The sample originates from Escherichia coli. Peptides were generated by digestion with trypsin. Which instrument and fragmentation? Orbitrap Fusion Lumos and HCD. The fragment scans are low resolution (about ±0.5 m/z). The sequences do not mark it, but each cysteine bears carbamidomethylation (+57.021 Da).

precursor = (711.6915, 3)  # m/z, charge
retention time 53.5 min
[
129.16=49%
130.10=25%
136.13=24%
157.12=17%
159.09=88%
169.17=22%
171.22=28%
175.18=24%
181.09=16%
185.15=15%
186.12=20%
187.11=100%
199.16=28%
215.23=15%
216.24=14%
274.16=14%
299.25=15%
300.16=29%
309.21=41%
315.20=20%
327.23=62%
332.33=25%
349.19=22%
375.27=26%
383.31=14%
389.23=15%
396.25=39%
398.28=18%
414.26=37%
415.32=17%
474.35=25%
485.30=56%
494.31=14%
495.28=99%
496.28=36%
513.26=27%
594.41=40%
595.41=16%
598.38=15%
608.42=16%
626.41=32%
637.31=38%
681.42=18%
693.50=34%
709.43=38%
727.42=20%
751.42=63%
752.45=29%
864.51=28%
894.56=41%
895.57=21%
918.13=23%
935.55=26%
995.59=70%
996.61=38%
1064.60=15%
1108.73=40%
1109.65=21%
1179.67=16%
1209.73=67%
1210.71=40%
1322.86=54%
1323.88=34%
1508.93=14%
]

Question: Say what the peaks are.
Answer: 136.13 = imm Y; 157.12 = y1-18; 159.09 = imm W; 175.18 = y1; 215.23 = a3; 375.27 = y3; 474.35 = y4; 485.30 = b5; 626.41 = b12-18(2+); 637.31 = y5; 681.42 = b7; 751.42 = y6; 752.45 = y6 13C; 864.51 = y7; 935.55 = y8; 1064.60 = y9; 1179.67 = y10

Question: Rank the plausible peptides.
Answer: GGKLEPVSWDEALNYVAER
Probability correct: 98%
Not ruled out: none close

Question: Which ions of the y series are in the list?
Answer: y1, y3, y4, y5, y6, y7, y8, y9 and y10.

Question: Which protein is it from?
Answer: Formate dehydrogenase H (fdhF, P07658), residues 72 to 90.

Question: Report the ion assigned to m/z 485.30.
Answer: Ion b5 is the peak at m/z 485.30: the first 5 residues (GGKLE), charge 1+.

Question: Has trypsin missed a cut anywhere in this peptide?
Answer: The number of missed sites is 1: after K3.